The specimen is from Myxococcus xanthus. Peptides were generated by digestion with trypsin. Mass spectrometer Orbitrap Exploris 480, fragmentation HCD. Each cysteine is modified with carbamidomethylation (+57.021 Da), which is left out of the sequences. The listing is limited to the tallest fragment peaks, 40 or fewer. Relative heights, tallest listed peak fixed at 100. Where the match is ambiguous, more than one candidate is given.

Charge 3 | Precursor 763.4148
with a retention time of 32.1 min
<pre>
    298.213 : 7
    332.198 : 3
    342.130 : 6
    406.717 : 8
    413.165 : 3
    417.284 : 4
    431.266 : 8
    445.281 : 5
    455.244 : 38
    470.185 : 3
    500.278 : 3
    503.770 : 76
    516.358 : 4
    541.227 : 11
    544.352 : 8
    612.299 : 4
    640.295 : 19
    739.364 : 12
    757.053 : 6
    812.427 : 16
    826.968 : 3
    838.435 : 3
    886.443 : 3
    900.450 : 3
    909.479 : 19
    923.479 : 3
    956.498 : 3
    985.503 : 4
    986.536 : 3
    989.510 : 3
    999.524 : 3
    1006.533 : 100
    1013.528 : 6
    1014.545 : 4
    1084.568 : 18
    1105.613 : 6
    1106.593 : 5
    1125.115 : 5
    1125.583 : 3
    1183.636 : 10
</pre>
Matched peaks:
ion	m/z
y9	1006.533
y9++	503.770
y8++	455.244
y8	909.479
b11	1084.568
y7	812.427
int PEDAGA	541.227
b12	1183.636
b5	544.352
int ALFV	431.266
y7++	406.717
b3	298.213
b10	1013.528
int PED	342.130
b4	445.281
a5	516.358
a4	417.284
int PEDA	413.165
y4	500.278
int PEDAG	470.185
int ALF	332.198
y9-NH3	989.510
Candidate peptides: {"LALFVPEDAGAVVPPPTNPVER": "confident"}
Molecular formula: C105H166N26O31
Mass error: +0.6 ppm
Intensity explained: 80%
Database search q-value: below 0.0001
Protein match: Terpene synthase (MXAN_6247, Q1CYZ7)
Position in protein: 497-518
Protein's organism: Myxococcus xanthus